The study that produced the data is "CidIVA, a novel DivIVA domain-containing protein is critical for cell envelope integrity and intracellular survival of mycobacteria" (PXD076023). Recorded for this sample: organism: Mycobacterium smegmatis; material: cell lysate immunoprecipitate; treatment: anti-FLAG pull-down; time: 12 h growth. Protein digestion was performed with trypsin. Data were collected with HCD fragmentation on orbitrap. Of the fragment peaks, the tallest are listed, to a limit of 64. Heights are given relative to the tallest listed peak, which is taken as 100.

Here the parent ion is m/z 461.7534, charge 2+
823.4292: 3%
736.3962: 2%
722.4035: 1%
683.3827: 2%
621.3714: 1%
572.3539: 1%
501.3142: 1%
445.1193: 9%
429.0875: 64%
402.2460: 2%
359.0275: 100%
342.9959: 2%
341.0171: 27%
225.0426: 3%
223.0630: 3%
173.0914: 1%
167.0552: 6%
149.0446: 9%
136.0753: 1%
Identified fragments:
ion	m/z
y5	621.3714
y6	736.3962
y7	823.4292
imm Y	136.0753
First choice: VSDYLAVR (90%)
Elemental formula: C41H67N11O13; Calculated monoisotopic mass: 921.4920 Da; Precursor mass error: +0.3 ppm; Bonds covered: 3 of 7
Probably mixed in: TRPTVGAMAVGVAR, charge 3, m/z 462.59; its peaks: y4 402.2460, y5 501.3142, y6 572.3539, b7 683.3827